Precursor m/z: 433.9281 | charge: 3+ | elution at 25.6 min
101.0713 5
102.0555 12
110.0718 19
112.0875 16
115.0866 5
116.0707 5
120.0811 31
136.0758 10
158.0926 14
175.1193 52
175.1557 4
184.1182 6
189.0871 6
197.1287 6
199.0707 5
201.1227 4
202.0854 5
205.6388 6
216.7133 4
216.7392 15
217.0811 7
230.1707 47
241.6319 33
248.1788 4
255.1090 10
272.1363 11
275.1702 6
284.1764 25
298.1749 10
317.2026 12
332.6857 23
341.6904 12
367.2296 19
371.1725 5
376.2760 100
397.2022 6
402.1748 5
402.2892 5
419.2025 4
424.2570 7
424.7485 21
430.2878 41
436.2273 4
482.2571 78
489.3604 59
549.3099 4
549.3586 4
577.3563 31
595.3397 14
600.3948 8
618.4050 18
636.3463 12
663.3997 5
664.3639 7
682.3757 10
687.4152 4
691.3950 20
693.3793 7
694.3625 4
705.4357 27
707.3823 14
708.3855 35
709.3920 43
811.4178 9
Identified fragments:
376.2760  y1 +K[TMT6plex]
489.3604  y2 +L
618.4050  y3 +E
705.4357  y4 +S
367.2296  b1 +[TMT6plex]-H
184.1182  b1 2+
482.2571  b2 +D
241.6319  b2 2+
595.3397  b3 +L
298.1749  b3 2+
682.3757  b4 +S
341.6904  b4 2+
811.4178  b5 +E
600.3948  y3-H2O
664.3639  b4-H2O
332.6857  b4-H2O 2+
397.2022  b5-H2O 2+
189.0871  internal SE-CO
199.0707  internal SE-H2O
201.1227  internal LS
217.0811  internal SE
102.0555  immonium E
110.0718  immonium H
230.1707  tag ion
Sequences that fit: {"[TMT6plex]-HDLSELK[TMT6plex]": "99%"}
Formula: C52[13C]8H100N12[15N]2O17
Precursor mass error: +1.9 ppm
Bond coverage: 6 of 6
Species: Rattus norvegicus
Precursor neutral mass: 1298.762 Da

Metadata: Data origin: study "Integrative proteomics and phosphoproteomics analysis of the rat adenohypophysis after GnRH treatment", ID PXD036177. Sample species: Rattus norvegicus. Experimental condition: material: adenohypophysis; multiplexed conditions: negative control and GnRH (gonadorelin) treated. The enzyme used for digestion was trypsin. These are HCD spectra acquired on Q Exactive HF.